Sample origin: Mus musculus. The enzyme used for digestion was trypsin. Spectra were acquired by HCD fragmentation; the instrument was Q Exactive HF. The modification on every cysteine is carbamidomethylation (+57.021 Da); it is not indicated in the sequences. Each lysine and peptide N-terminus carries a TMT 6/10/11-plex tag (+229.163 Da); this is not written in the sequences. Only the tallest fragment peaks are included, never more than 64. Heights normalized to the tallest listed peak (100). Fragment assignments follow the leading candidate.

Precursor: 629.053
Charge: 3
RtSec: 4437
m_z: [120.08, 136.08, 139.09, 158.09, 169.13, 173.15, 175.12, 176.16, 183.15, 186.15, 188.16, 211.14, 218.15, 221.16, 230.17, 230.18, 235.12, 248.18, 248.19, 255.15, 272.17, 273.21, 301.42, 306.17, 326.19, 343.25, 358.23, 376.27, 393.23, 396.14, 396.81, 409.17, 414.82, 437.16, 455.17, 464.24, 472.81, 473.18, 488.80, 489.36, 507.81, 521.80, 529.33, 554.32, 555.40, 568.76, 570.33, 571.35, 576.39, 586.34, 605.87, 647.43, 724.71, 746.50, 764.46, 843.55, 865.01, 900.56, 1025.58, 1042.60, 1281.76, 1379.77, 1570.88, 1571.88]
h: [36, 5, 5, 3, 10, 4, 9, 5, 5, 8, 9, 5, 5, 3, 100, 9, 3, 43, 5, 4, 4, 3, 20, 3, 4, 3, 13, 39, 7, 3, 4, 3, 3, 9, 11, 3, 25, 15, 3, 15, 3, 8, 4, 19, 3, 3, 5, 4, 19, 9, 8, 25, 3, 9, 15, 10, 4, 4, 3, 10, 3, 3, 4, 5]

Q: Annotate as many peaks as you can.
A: 376.27 -> y1 +K, 489.36 -> y2 +L, 576.39 -> y3 +S, 647.43 -> y4 +A, 746.50 -> y5 +V, 843.55 -> y6 +P, 764.46 -> y12²⁺, 358.23 -> b1 +Q, 571.35 -> b3 +GR, 1042.60 -> b7, 521.80 -> b7²⁺, 570.33 -> b8²⁺ +P, 554.32 -> b3-NH3, 326.19 -> b4-NH3²⁺, 1025.58 -> b7-NH3, 1379.77 -> b11-NH3, 120.08 -> F immonium, 230.17 -> intact tag

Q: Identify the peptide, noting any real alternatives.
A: {"QGRPLFNPVASLK": "firm, 99%"}

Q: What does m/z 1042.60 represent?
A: What appears at m/z 1042.60 is b7, namely the first 7 residues (QGRPLFN), charge 1+.

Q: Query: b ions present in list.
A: b1, b3, b7 and b8.

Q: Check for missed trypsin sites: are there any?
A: No, none.

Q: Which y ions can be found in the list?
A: y1, y2, y3, y4, y5, y6 and y12.